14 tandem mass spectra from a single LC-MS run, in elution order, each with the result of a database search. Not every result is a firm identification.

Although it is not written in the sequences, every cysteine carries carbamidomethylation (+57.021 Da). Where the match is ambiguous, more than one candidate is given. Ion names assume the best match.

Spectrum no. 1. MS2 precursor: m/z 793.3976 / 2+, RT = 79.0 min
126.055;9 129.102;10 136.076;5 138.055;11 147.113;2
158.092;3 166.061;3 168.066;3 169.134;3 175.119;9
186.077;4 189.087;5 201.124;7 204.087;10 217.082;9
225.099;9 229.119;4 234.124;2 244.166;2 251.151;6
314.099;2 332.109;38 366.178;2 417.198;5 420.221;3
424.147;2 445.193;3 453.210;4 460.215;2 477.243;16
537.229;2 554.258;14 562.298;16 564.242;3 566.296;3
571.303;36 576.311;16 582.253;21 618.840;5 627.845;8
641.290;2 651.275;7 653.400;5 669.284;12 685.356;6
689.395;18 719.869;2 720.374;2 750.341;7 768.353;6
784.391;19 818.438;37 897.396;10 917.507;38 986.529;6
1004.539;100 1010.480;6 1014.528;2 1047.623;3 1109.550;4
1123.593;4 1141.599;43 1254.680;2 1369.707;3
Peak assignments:
* 175.119 = y1 +R
* 420.221 = y4 +GST
* 477.243 = y5 +G
* 576.311 = y6 +V
* 689.395 = y7 +I
* 818.438 = y8 +E
* 917.507 = y9 +V
* 1004.539 = y10 +S
* 1141.599 = y11 +H
* 571.303 = y11++
* 1254.680 = y12 +I
* 627.845 = y12++
* 1369.707 = y13 +D
* 685.356 = y13++
* 217.082 = b2 +SE
* 332.109 = b3 +D
* 445.193 = b4 +I
* 582.253 = b5 +H
* 669.284 = b6 +S
* 768.353 = b7 +V
* 897.396 = b8 +E
* 1010.480 = b9 +I
* 1109.550 = b10 +V
* 158.092 = y1-NH3
* 460.215 = y5-NH3
* 986.529 = y10-H2O
* 1123.593 = y11-H2O
* 562.298 = y11-H2O++
* 618.840 = y12-H2O++
* 314.099 = b3-H2O
* 564.242 = b5-H2O
* 651.275 = b6-H2O
* 750.341 = b7-H2O
* 189.087 = a2
* 417.198 = a4
* 554.258 = a5
* 641.290 = a6
* 784.391 = precursor-H2O++
* 201.124 = int(DI-CO)
* 225.099 = int(HS)
* 229.119 = int(DI)
* 251.151 = int(IH)
* 366.178 = int(DIH)
* 453.210 = int(DIHS)
Call: SEDIHSVEIVGGSTR
Probability: 99%
Not ruled out: none
Precursor error: +4.0 ppm; Cleavages seen: 11 of 14; Source protein: 97 kDa heat shock protein (101745384, A0A8R2C6R9)

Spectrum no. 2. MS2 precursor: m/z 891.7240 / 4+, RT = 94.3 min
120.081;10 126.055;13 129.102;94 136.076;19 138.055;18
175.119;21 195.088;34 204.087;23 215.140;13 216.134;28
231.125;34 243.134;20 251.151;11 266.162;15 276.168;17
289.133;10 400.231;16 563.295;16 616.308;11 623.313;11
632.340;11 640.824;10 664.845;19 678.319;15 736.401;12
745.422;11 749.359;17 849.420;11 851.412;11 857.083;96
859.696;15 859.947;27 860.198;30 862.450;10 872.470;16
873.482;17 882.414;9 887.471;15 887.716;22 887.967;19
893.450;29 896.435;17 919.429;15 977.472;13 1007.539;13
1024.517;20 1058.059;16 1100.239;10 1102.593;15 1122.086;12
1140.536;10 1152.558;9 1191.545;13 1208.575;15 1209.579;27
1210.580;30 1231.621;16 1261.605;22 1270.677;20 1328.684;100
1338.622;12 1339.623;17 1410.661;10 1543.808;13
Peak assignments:
* 175.119 = y1 +R
* 276.168 = y2 +T
* 632.340 = y5 +NLE
* 745.422 = y6 +L
* 873.482 = y7 +Q
* 1102.593 = y9 +TQ
* 1231.621 = y10 +E
* 1328.684 = y11 +P
* 664.845 = y11++
* 1543.808 = y13 +SK
* 872.470 = y15++ +SI
* 1007.539 = y18++ +GNV
* 1058.059 = y19++ +T
* 1122.086 = y20++ +Q
* 1270.677 = y23++ +PTV
* 1100.239 = y29+++
* 859.696 = y30++++ +H
* 266.162 = b2 +KH
* 623.313 = b5 +LED
* 736.401 = b6 +I
* 896.435 = b7 +C
* 1024.517 = b8 +K
* 887.471 = precursor-NH3++++
* 859.947 = y30++++ iso1
* 860.198 = y30++++ iso2
* 887.716 = precursor-NH3++++ iso1
* 887.967 = precursor-NH3++++ iso2
Call: KHLEDICKPTVQTGNVSISKPETQQLNLETR
Probability: 99%
Not ruled out: none
Precursor error: +7.2 ppm; Cleavages seen: 19 of 30; Source protein: Eukaryotic translation initiation factor 3 subunit A (A0A8R2APM8)

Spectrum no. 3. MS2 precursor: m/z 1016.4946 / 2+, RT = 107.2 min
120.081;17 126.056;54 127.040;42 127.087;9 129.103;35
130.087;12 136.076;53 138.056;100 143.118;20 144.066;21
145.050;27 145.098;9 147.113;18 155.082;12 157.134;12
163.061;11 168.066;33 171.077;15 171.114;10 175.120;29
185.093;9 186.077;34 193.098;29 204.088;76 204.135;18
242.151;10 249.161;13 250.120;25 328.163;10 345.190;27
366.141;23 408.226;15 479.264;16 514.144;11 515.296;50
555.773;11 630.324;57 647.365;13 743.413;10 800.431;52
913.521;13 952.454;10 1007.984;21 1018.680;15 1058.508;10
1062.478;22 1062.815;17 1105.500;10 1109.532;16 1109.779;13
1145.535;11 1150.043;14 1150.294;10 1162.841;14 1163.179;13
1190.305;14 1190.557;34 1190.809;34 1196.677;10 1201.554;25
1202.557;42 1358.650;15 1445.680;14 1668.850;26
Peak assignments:
* 147.113 = y1 +K
* 204.135 = y2 +G
* 408.226 = y4 +GF
* 479.264 = y5 +A
* 1201.554 = y12
* 242.151 = b3 +ALG
* 129.103 = y1-H2O
* 130.087 = y1-NH3
* 952.454 = y9-H2O
* 157.134 = a2
* 1007.984 = precursor-NH3++
* 120.081 = immonium F
Call: ALGSGTTSGVGSSTDFQAGFGK
Probability: 90%
Not ruled out: none
Precursor error: +9.9 ppm; Cleavages seen: 6 of 21; Source protein: Wing disc-specific protein (CB10, Q8WPH2)

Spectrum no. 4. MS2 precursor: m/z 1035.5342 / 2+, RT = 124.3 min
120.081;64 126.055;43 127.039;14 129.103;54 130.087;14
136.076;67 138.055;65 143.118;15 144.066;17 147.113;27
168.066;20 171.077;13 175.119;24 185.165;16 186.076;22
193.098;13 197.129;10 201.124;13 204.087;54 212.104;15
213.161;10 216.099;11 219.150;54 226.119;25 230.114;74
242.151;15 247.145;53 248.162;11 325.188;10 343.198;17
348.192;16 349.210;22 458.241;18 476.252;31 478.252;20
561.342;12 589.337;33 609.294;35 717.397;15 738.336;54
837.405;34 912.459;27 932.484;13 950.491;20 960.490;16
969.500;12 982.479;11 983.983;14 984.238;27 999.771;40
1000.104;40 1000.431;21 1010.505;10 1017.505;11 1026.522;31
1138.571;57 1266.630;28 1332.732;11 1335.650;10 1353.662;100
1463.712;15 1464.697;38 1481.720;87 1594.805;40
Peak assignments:
* 147.113 = y1 +K
* 248.162 = y2 +T
* 349.210 = y3 +T
* 478.252 = y4 +E
* 609.294 = y5 +M
* 738.336 = y6 +E
* 837.405 = y7 +V
* 950.491 = y8 +L
* 1138.571 = y10 +TS
* 1266.630 = y11 +Q
* 1353.662 = y12 +S
* 1481.720 = y13 +Q
* 1594.805 = y14 +I
* 912.459 = y16++ +TQ
* 247.145 = b2 +FV
* 348.192 = b3 +T
* 476.252 = b4 +Q
* 589.337 = b5 +I
* 717.397 = b6 +Q
* 932.484 = b8 +SQ
* 1332.732 = b12
* 129.103 = y1-H2O
* 130.087 = y1-NH3
* 1335.650 = y12-H2O
* 1463.712 = y13-H2O
* 1464.697 = y13-NH3
* 458.241 = b4-H2O
* 219.150 = a2
* 561.342 = a5
* 1026.522 = precursor-H2O++
* 185.165 = int(LV-CO)
* 201.124 = int(VT)
* 212.104 = int(TQ-H2O)
* 213.161 = int(LV)
* 216.099 = int(QS)
* 230.114 = int(TQ)
* 242.151 = int(QI)
* 325.188 = int(TQI-H2O)
* 343.198 = int(TQI)
* 120.081 = immonium F
Call: FVTQIQSQTSLVEMETTK
Probability: 99%
Not ruled out: none
Precursor error: +9.1 ppm; Cleavages seen: 15 of 17; Source protein: KETTIN (Bmkettin, Q8T103)

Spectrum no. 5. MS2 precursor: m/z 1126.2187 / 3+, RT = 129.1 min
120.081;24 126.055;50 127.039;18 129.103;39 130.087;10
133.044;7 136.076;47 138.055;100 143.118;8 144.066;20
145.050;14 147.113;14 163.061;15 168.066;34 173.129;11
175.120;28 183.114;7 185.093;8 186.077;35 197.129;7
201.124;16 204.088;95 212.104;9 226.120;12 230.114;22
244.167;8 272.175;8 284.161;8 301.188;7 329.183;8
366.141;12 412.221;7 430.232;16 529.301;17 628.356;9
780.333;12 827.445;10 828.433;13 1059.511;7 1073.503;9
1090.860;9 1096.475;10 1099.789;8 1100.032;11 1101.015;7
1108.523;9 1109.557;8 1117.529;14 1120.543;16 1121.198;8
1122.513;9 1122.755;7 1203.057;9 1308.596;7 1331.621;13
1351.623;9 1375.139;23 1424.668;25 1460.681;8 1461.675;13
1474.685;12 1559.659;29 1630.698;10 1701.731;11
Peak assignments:
* 147.113 = y1 +K
* 1559.659 = y13
* 780.333 = y13++
* 1630.698 = y14 +A
* 1701.731 = y15 +A
* 1203.057 = y21++
* 1331.621 = y24++ +GTV
* 1375.139 = y25++ +S
* 1424.668 = y26++ +V
* 1059.511 = y29+++ +TQV
* 201.124 = b2 +VT
* 430.232 = b4 +TQ
* 529.301 = b5 +V
* 129.103 = y1-H2O
* 130.087 = y1-NH3
* 183.114 = b2-H2O
* 284.161 = b3-H2O
* 412.221 = b4-H2O
* 173.129 = a2
* 1120.543 = precursor-NH3+++
* 329.183 = int(TQV)
* 120.081 = immonium F
* 133.044 = immonium C(cam)
* 136.076 = immonium Y
Call: VTTQVVSGTVTQLDFVAAPTGEESHYQCHSK
Probability: 90%
Not ruled out: none
Precursor error: +8.9 ppm; Cleavages seen: 10 of 30; Source protein: Cysteine proteinase (A0A8R2C5E0)

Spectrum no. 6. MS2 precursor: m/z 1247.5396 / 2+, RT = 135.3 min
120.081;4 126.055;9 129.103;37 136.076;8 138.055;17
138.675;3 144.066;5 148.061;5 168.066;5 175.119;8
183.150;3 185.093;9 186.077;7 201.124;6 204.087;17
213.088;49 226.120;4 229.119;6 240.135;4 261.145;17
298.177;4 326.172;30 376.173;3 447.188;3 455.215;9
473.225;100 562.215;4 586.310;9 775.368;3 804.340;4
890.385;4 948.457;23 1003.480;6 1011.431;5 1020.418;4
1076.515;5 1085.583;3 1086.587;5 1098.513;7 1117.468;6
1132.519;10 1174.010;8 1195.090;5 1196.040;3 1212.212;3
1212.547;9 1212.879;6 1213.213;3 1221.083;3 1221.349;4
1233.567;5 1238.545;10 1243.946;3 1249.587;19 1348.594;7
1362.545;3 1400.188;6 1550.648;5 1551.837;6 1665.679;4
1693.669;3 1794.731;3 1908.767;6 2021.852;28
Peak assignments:
* 148.061 = y1 +E
* 261.145 = y2 +L
* 376.173 = y3 +D
* 473.225 = y4 +P
* 586.310 = y5 +L
* 775.368 = b7
* 890.385 = b8 +D
* 1003.480 = b9 +L
* 1132.519 = b10 +E
* 1233.567 = b11 +T
* 1348.594 = b12 +D
* 1550.648 = b14 +SD
* 1665.679 = b15 +D
* 1794.731 = b16 +E
* 1908.767 = b17 +N
* 2021.852 = b18 +L
* 1011.431 = b18++
* 1117.468 = b20++ +PD
* 1174.010 = b21++ +L
* 455.215 = y4-H2O
* 185.093 = int(PS)
* 201.124 = int(DL-CO)
* 213.088 = int(PD)
* 229.119 = int(DL)
* 326.172 = int(LPD)
* 447.188 = int(PSFD)
* 562.215 = int(PSFDD)
* 120.081 = immonium F
Call: AEKPSFDDLETDSDDENLPDLE
Probability: 99%
Not ruled out: none
Precursor error: +3.7 ppm; Cleavages seen: 14 of 21; Source protein: p23-like protein (692504, Q5CCL6)

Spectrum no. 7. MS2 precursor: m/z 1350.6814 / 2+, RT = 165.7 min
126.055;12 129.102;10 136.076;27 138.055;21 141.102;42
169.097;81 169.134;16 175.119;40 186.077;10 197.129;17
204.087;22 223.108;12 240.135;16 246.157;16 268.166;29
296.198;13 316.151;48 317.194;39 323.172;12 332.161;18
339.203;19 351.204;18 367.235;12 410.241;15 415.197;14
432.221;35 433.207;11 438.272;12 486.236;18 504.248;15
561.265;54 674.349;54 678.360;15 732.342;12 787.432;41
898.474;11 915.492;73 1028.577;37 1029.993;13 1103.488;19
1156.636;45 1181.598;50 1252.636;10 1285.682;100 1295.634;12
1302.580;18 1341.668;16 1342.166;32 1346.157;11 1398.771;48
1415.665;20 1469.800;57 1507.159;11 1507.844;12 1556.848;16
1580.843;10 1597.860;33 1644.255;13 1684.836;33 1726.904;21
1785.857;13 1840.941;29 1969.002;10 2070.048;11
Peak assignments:
* 175.119 = y1 +R
* 246.157 = y2 +A
* 317.194 = y3 +A
* 432.221 = y4 +D
* 561.265 = y5 +E
* 674.349 = y6 +L
* 787.432 = y7 +L
* 915.492 = y8 +Q
* 1028.577 = y9 +I
* 1156.636 = y10 +Q
* 1285.682 = y11 +E
* 1398.771 = y12 +I
* 1469.800 = y13 +A
* 1597.860 = y14 +Q
* 1726.904 = y15 +E
* 1840.941 = y16 +N
* 1969.002 = y17 +Q
* 2070.048 = y18 +T
* 316.151 = b3 +SDI
* 732.342 = b7
* 1103.488 = b10 +QNE
* 1302.580 = b12 +QA
* 1415.665 = b13 +I
* 1785.857 = b16 +EQI
* 415.197 = y4-NH3
* 898.474 = y8-NH3
* 1580.843 = y14-NH3
* 1341.668 = precursor-H2O++
* 1342.166 = precursor-NH3++
Call: SDIVTDTQNEQAIEQIQLLEDAAR
Probability: 99%
Not ruled out: none
Precursor error: +8.6 ppm; Cleavages seen: 19 of 23; Source protein: KETTIN (Bmkettin, Q8T103)

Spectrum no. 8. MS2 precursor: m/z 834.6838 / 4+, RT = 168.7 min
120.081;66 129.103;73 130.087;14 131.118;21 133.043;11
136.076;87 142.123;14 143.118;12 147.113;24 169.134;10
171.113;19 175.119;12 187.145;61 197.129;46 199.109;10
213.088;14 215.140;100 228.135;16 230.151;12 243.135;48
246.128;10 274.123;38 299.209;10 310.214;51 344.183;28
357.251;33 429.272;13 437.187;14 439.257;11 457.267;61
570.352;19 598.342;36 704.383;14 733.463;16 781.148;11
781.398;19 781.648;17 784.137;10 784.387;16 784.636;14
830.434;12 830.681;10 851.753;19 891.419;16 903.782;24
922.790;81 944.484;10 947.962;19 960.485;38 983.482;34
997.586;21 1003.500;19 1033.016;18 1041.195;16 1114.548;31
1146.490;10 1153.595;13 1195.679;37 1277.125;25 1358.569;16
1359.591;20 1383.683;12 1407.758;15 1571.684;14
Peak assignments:
* 147.113 = y1 +K
* 357.251 = y3 +PL
* 733.463 = y6 +FTK
* 1195.679 = y10
* 598.342 = y10++
* 1407.758 = y12 +PD
* 704.383 = y12++
* 944.484 = y16++
* 1153.595 = y20++
* 1277.125 = y22++ +SC
* 851.753 = y22+++
* 903.782 = y24+++ +GV
* 1383.683 = y25++ +G
* 922.790 = y25+++
* 960.485 = y26+++ +I
* 1003.500 = y27+++ +E
* 1041.195 = y28+++ +L
* 781.148 = y28++++
* 215.140 = b2 +IT
* 457.267 = b4 +LE
* 570.352 = b5 +I
* 129.103 = y1-H2O
* 130.087 = y1-NH3
* 197.129 = b2-H2O
* 310.214 = b3-H2O
* 439.257 = b4-H2O
* 187.145 = a2
* 429.272 = a4
* 143.118 = int(IG-CO)
* 171.113 = int(IG)
* 199.109 = int(PT)
* 213.088 = int(PD)
* 228.135 = int(IGG)
* 230.151 = int(TK)
* 243.135 = int(LE)
* 344.183 = int(TLE)
* 120.081 = immonium F
* 133.043 = immonium C(cam)
* 136.076 = immonium Y
* 781.398 = y28++++ iso1
* 781.648 = y28++++ iso2
Call: ITLEIGGVSCSAFLHVDEPDPTYTFTKPLK
Probability: 90%
Not ruled out: none
Precursor error: +8.0 ppm; Cleavages seen: 13 of 29; Source protein: Hemolin (A0A8R2M820)

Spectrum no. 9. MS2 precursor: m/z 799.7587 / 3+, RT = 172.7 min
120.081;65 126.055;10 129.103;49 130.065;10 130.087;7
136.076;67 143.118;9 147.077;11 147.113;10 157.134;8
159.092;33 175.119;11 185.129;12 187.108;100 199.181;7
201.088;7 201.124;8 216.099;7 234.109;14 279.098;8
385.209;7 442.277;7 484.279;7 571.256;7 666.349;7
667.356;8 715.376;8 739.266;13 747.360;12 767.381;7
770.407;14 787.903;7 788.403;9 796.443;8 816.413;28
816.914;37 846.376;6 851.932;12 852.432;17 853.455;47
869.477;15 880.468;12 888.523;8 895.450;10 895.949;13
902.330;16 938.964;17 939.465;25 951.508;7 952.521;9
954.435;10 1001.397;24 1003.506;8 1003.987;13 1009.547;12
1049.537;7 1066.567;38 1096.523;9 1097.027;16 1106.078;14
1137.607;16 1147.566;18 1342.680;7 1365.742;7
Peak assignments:
* 187.108 = y2 +PA
* 853.455 = y8
* 952.521 = y9 +V
* 1009.547 = y10 +G
* 1066.567 = y11 +G
* 1137.607 = y12 +A
* 185.129 = b2 +LA
* 385.209 = b4 +AE
* 484.279 = b5 +V
* 770.407 = b8 +SQA
* 869.477 = b9 +V
* 1147.566 = b11 +YD
* 1049.537 = b21++
* 1106.078 = b22++ +L
* 157.134 = a2
* 136.076 = immonium Y
Call: LAAEVSQAVYDLAGGVGNRPELPA
Probability: 99%
Not ruled out: none
Precursor error: +8.6 ppm; Cleavages seen: 13 of 23; Source protein: Phosphoacetylglucosamine mutase (pgm, A0A1C9CW41)

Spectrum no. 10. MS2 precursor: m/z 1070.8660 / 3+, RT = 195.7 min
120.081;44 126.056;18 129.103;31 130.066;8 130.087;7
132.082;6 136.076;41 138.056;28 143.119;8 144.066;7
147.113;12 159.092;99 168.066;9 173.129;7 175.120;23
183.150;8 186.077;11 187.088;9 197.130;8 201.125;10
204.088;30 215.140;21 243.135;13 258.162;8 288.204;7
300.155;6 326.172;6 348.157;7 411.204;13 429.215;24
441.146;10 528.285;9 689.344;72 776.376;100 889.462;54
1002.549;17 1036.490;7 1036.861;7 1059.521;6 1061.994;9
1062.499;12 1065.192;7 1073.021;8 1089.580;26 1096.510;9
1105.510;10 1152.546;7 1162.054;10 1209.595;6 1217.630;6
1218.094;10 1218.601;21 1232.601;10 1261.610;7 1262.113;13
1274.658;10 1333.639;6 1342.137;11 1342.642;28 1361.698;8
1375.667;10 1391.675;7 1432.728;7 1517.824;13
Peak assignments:
* 175.120 = y1 +R
* 288.204 = y2 +L
* 689.344 = y6
* 776.376 = y7 +S
* 889.462 = y8 +I
* 1002.549 = y9 +L
* 1089.580 = y10 +S
* 1217.630 = y11 +Q
* 1274.658 = y12 +G
* 1361.698 = y13 +S
* 1432.728 = y14 +A
* 1342.137 = y26++
* 1391.675 = y27++ +V
* 243.135 = b2 +EL
* 429.215 = b3 +W
* 528.285 = b4 +V
* 1218.094 = b23++
* 1261.610 = b24++ +S
* 411.204 = b3-H2O
* 1152.546 = b22-H2O++
* 215.140 = a2
* 173.129 = int(SL-CO)
* 201.125 = int(SL)
* 120.081 = immonium F
* 136.076 = immonium Y
* 159.092 = immonium W
* 1218.601 = b23++ iso1
* 1262.113 = b24++ iso1
* 1342.642 = y26++ iso1
Call: ELWVGYSFLMHTAGADASGQSLISPGSCLR
Probability: 90%
Not ruled out: none
Precursor error: +15.2 ppm; Cleavages seen: 14 of 29; Source protein: Collagen IV NC1 domain-containing protein (A0A8R2LTC3)

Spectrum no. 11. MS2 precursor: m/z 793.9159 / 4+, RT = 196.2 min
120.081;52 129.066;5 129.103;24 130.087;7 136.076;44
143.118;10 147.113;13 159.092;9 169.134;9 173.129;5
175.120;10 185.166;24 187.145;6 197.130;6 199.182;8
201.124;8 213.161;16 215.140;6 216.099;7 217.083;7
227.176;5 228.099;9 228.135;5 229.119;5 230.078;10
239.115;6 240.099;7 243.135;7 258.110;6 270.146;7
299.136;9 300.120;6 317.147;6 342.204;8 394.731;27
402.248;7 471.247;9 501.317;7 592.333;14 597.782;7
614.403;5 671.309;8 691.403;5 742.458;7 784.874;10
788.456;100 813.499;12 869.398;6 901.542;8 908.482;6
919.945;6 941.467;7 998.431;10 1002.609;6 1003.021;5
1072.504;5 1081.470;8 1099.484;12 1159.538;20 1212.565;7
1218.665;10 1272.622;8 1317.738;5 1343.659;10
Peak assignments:
* 147.113 = y1 +K
* 592.333 = y6
* 691.403 = y7 +V
* 788.456 = y8 +P
* 394.731 = y8++
* 901.542 = y9 +L
* 1218.665 = y12 +SET
* 1317.738 = y13 +V
* 213.161 = b2 +VI
* 342.204 = b3 +E
* 471.247 = b4 +E
* 869.398 = b8
* 998.431 = b9 +E
* 1099.484 = b10 +T
* 1212.565 = b11 +L
* 129.103 = y1-H2O
* 130.087 = y1-NH3
* 1081.470 = b10-H2O
* 185.166 = a2
Call: VIEEPDDAETLEQVSTVVSETLPVGSVTTK
Probability: 90%
Not ruled out: none
Precursor error: +13.3 ppm; Cleavages seen: 14 of 29
Probably mixed in: IIDTNGAGDAFTGGYLAQLVLNR/3 at m/z 793.76, with y1 175.120, b2 227.176, y3 402.248, y4 501.317, y5 614.403, y6 742.458, y7 813.499

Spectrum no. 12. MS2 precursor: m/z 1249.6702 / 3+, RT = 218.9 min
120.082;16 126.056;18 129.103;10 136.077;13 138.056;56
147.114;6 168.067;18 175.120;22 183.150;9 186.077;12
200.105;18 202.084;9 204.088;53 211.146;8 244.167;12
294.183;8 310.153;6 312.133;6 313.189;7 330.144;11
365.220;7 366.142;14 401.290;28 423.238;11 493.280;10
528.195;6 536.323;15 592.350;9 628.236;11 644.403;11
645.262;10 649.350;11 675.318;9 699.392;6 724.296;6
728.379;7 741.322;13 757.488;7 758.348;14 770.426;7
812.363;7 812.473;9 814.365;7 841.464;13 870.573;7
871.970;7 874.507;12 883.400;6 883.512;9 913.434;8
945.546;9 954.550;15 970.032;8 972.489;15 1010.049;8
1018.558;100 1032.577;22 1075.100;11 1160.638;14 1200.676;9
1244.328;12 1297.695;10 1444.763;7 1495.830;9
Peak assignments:
* 175.120 = y1 +R
* 401.290 = y3 +LL
* 874.507 = y8
* 945.546 = y9 +A
* 1032.577 = y10 +S
* 1160.638 = y11 +Q
* 1297.695 = y12 +H
* 649.350 = y12++
* 1444.763 = y13 +F
* 871.970 = y16++ +AQV
* 970.032 = y18++ +PV
* 1018.558 = y19++ +P
* 1075.100 = y20++ +L
* 202.084 = b2 +NS
* 330.144 = b3 +Q
* 645.262 = b6 +SNN
* 758.348 = b7 +I
* 1010.049 = y19-NH3++
* 312.133 = b3-H2O
* 628.236 = b6-NH3
* 741.322 = b7-NH3
* 812.363 = b8-NH3
* 883.400 = b9-NH3
* 183.150 = int(LP-CO)
* 200.105 = int(AQ)
* 211.146 = int(LP)
* 294.183 = int(PPV)
* 310.153 = int(TAH)
* 365.220 = int(PPVA)
* 423.238 = int(ITAH)
* 493.280 = int(PPVAQ)
* 592.350 = int(PPVAQV)
* 120.082 = immonium F
* 136.077 = immonium Y
Call: NSQSNNIAAYITAHLLPPVAQVFHQSAGSITDLLR
Probability: 90%
Not ruled out: none
Precursor error: +9.3 ppm; Cleavages seen: 16 of 34

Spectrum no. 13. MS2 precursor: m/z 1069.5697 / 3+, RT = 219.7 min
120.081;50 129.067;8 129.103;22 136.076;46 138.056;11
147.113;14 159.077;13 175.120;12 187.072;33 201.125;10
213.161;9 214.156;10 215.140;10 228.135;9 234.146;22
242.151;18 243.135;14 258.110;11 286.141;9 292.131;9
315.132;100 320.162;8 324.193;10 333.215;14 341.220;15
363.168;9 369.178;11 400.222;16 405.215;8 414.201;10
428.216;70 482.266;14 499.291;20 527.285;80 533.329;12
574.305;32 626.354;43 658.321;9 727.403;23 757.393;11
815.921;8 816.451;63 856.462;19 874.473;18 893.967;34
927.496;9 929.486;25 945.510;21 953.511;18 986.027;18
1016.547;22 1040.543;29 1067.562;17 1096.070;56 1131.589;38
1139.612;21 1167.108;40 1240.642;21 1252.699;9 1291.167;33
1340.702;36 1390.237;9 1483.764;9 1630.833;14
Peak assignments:
* 147.113 = y1 +K
* 234.146 = y2 +S
* 333.215 = y3 +V
* 533.329 = y5 +TV
* 816.451 = y8 +PAD
* 953.511 = y9 +H
* 1040.543 = y10 +S
* 1139.612 = y11 +V
* 1252.699 = y12 +I
* 1483.764 = y14 +CA
* 1630.833 = y15 +F
* 815.921 = y15++
* 893.967 = y17++ +GV
* 929.486 = y18++ +A
* 986.027 = y19++ +I
* 1067.562 = y20++ +Y
* 1096.070 = y21++ +G
* 1131.589 = y22++ +A
* 1167.108 = y23++ +A
* 1240.642 = y24++ +F
* 1291.167 = y25++ +T
* 1340.702 = y26++ +V
* 1390.237 = y27++ +V
* 187.072 = b2 +GE
* 315.132 = b3 +Q
* 428.216 = b4 +L
* 527.285 = b5 +V
* 626.354 = b6 +V
* 727.403 = b7 +T
* 874.473 = b8 +F
* 945.510 = b9 +A
* 1016.547 = b10 +A
* 129.103 = y1-H2O
* 856.462 = b8-H2O
* 927.496 = b9-H2O
* 159.077 = a2
* 400.222 = a4
* 499.291 = a5
* 129.067 = int(AG)
* 201.125 = int(VT)
* 213.161 = int(LV)
* 214.156 = int(QL-CO)
* 228.135 = int(AGV)
* 242.151 = int(QL)
* 258.110 = int(EQ)
* 292.131 = int(AGY)
* 320.162 = int(TFA)
* 341.220 = int(QLV)
* 363.168 = int(AAGY)
* 405.215 = int(AGYI)
* 120.081 = immonium F
* 136.076 = immonium Y
Call: GEQLVVTFAAGYIAGVFCAIVSHPADTVVSK
Probability: 99%
Not ruled out: none
Precursor error: +12.2 ppm; Cleavages seen: 24 of 30; Source protein: Phosphate carrier protein, mitochondrial (733022, Q1HPL2)

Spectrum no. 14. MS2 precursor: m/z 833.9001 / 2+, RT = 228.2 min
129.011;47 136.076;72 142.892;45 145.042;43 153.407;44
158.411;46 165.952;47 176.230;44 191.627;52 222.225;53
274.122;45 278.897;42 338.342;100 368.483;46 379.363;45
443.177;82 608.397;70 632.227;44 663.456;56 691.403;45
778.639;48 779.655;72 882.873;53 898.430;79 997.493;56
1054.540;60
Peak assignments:
* 898.430 = y7
* 997.493 = y8 +V
* 443.177 = b4
* 136.076 = immonium Y
Call: [Acetyl]-ADVDVQVQYTTTER
Probability: 60%
Not ruled out: something unlisted (confidence 40%)

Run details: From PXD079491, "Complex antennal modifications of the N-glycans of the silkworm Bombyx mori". Organism(s): Bombyx mori. Proteins were subjected to digestion with trypsin. Mass spectrometer Q Exactive HF, fragmentation HCD.